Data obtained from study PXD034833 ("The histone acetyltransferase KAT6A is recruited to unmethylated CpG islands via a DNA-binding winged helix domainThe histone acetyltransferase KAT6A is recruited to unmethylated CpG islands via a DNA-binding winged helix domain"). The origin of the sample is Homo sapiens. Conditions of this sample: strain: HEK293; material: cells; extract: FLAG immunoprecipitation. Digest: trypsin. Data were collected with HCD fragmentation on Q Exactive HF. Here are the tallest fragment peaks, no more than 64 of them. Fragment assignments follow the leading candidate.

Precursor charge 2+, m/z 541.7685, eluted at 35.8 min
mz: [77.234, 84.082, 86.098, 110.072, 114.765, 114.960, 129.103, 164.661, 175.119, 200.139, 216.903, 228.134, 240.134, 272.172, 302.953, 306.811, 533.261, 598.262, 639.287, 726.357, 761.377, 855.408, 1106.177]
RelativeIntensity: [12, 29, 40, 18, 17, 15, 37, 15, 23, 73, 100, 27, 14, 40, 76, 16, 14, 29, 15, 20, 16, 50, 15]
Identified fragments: y(1) (175.119) | y(4) (598.262) | y(5) (726.357) | y(6) (855.408) | b(2) (228.134) | b(6)-H2O (761.377) | a(2) (200.139) | p-NH3++ (533.261) | Imm-K-NH3 (84.082) | Imm-L/I (86.098)
Suggested sequence: NIEKMYER [99%]
Theoretical neutral mass: 1081.5226 Da
Intensity explained: 45%
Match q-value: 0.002
Source protein: DNA-dependent protein kinase catalytic subunit (PRKDC, P78527)
Residues: 3605-3612
Observed mass: 1081.522 Da
Residues the ladder does not order: N1-I2, M5-E7